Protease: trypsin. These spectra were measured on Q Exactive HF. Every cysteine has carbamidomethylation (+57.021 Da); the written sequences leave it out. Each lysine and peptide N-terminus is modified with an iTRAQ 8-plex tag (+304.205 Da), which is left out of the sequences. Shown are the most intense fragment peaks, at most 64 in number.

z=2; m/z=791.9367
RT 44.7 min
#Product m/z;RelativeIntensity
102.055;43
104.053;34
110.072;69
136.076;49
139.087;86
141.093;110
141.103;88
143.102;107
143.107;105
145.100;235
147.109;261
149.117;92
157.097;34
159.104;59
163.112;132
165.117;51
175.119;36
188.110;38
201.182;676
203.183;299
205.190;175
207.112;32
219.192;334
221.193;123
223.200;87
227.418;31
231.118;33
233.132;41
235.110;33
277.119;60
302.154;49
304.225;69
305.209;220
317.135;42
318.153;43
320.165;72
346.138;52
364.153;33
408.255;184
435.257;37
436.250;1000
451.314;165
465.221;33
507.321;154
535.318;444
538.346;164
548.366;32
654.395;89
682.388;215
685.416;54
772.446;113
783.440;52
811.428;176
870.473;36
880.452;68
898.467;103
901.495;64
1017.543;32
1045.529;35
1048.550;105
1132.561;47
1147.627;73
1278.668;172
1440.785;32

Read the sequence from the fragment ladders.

Precursor m/z = 791.9367, charge = 2+, neutral mass = 1581.859 Da.

y ions in order from the C-terminus, measured from water plus a proton (19.018):
y1 451.314: +432.296 = K(+304.21)
y2 538.346: +87.032 = S
y3 685.416: +147.070 = F
y4 772.446: +87.030 = S
y5 901.495: +129.049 = E
y6 1048.550: +147.055 = F
y7 1147.627: +99.077 = V
Gap between the last y ion and the whole peptide (MH+): 435.24 = M with the terminal +304.21

b ladder, read from the N-terminal end, beginning with a proton (1.007):
b1 436.250: +435.243 = M with the terminal +304.21
b2 535.318: +99.068 = V
b3 682.388: +147.070 = F
b4 811.428: +129.040 = E
b5 898.467: +87.039 = S
b6 1045.529: +147.062 = F
b7 1132.561: +87.032 = S
The gap from the last b ion to the whole peptide (MH+, less water) is 432.29, which corresponds to K(+304.21)

Result: MVFESFSK, 1581.869 Da (calculated).

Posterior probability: 99%
Fragment ions:
b1	436.250
b2	535.318
whole tag	305.209
b3	682.388
a1	408.255
b4	811.428
y1	451.314
y2	538.346
a2	507.321
y4	772.446
y6	1048.550
b5	898.467
a3	654.395
y7	1147.627
b5-18	880.452
y5	901.495
int(FE)	277.119
y3	685.416
b7	1132.561
imm. E	102.055
b6	1045.529
imm. M	104.053